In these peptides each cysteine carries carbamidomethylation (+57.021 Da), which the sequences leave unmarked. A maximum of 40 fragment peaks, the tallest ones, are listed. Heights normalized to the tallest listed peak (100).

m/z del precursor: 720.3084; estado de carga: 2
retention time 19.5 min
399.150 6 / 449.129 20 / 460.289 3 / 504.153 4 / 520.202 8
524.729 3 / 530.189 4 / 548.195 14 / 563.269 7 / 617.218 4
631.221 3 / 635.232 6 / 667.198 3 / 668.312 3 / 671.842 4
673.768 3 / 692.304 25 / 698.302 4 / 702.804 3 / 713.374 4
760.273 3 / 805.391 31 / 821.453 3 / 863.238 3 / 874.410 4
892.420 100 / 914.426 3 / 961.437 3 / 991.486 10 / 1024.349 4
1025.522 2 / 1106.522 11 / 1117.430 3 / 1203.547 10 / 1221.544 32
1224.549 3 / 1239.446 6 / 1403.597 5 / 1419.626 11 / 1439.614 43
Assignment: SMDDVSLEEEGTK (99%)
Mods: none; Precursor mass error: -7.7 ppm; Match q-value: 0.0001; Source protein: GTPase-activating protein GYP5 (PDIGIT_LOCUS1644, A0A9W4XEC2); Position in protein: 123-135; Species: Periconia digitata; Residues whose order the peaks leave open: S1-M2, E9-K13
Fragment assignments:
- b4+, 449.129
- a5+, 520.202
- b5-H2O+, 530.189
- b5+, 548.195
- y5+, 563.269
- b6-H2O+, 617.218
- b6+, 635.232
- y6+, 692.304
- y7+, 805.391
- y8-H2O+, 874.410
- y8+, 892.420
- y9+, 991.486
- y10+, 1106.522
- b10-H2O+, 1117.430
- y11-H2O+, 1203.547
- y11+, 1221.544
- p+, 1439.614

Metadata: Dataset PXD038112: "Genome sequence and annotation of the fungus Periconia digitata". Sample species: Periconia digitata. Sample details: strain: Y3 (CNCM I-4278); material: mycelium. Peptides were generated by digestion with trypsin. For these measurements the instrument was timsTOF Pro.